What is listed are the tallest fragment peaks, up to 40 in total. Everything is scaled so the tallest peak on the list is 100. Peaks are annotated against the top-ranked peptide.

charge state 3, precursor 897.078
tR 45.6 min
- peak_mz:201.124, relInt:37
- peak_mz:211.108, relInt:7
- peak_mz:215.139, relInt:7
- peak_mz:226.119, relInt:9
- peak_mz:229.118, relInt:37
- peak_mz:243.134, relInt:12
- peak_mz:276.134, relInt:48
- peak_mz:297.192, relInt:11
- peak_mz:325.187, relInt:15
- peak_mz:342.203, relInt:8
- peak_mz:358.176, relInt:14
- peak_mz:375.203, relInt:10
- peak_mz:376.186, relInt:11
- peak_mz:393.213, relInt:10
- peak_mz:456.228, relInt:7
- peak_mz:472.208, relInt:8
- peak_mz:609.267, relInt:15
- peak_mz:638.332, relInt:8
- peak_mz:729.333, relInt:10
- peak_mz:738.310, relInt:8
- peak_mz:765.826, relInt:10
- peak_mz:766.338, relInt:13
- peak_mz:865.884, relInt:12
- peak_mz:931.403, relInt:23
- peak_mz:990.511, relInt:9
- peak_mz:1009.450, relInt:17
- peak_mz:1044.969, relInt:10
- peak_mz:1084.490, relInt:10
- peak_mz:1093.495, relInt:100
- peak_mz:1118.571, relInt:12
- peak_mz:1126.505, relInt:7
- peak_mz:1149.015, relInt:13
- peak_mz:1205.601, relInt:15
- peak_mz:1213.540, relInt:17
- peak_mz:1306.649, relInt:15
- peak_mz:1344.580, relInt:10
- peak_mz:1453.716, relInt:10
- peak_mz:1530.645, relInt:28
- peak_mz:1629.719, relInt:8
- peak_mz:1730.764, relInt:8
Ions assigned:
ion	m/z
y3 +C[Carbamidomethyl]HR	472.208
y4 +H	609.267
y5 +E	738.310
y9	1126.505
y10 +S	1213.540
y11 +M	1344.580
y13 +GE	1530.645
y13++	765.826
y14 +V	1629.719
y15 +T	1730.764
y15++	865.884
y16++ +M	931.403
y18++ +GV	1009.450
y19++ +A	1044.969
y20++ +P	1093.495
b2 +EV	229.118
b3 +F	376.186
y20-H2O++	1084.490
y21-NH3++	1149.015
b2-H2O	211.108
b3-H2O	358.176
a2	201.124
int. LE-CO	215.139
int. QP	226.119
int. LE	243.134
int. FQ	276.134
int. PAGV	325.187
int. VFQ	375.203
int. PAGVM	456.228
y13++ 13C	766.338
Likeliest peptide: EVFQPAGVMTVGEMSSTSLEHC[Carbamidomethyl]HR
Certainty: 0.99
Formula: C112H177N33O38S3
Theoretical neutral mass: 2688.2094 Da
Explained intensity: 83%
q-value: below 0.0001
Species: Photorhabdus laumondii
Observed mass: 2688.212 Da

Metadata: The origin of the sample is Photorhabdus laumondii. Proteins were subjected to digestion with trypsin. The instrument in this experiment was Q Exactive.